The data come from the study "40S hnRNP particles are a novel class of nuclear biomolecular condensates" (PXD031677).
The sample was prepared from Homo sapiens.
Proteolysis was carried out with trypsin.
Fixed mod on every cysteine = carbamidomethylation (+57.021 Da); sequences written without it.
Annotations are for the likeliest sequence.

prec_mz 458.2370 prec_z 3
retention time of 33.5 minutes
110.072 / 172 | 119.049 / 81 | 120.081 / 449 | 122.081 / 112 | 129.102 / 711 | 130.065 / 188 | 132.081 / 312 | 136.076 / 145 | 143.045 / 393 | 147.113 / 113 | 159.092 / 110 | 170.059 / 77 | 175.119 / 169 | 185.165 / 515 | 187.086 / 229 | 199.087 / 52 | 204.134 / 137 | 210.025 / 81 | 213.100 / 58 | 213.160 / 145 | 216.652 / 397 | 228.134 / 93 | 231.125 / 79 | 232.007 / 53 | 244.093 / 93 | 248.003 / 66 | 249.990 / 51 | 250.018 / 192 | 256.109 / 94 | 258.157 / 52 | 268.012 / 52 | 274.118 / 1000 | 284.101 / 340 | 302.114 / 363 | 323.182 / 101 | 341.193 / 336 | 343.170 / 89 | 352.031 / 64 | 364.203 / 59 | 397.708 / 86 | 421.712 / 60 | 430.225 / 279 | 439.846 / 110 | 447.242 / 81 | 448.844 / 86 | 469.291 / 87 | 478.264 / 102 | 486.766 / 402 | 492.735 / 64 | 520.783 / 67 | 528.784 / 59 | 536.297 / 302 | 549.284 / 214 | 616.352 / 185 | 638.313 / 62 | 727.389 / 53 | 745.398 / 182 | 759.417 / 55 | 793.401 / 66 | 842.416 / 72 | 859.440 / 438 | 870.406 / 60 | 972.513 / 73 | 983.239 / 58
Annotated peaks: y1+ 147.11 | y2+ 204.13 | y3+ 341.19 | y4+ 469.29 | y5+ 616.35 | y6+ 745.40 | y7+ 859.44 | y7++ 430.23 | y8+ 972.51 | y8++ 486.77 | y9++ 536.30 | b2+ 302.11 | y1-H2O+ 129.10 | y3-H2O+ 323.18 | y6-H2O+ 727.39 | y6-H2O++ 364.20 | y7-NH3+ 842.42 | y7-NH3++ 421.71 | b2-H2O+ 284.10 | a2+ 274.12 | int VL-CO 185.17 | int VL 213.16 | int LN 228.13 | int NE 244.09 | immonium H 110.07 | immonium F 120.08 | immonium W 159.09
Sequence: DWVLNEFKHGK
Probability: 99%
Mods: none
Calculated mass: 1371.6935 Da
Precursor mass error: -3.2 ppm
Bonds covered: 9 of 10
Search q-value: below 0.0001
Protein match: Probable ATP-dependent RNA helicase DDX5 (DDX5, P17844)
Stretches of unproven order: D1-W2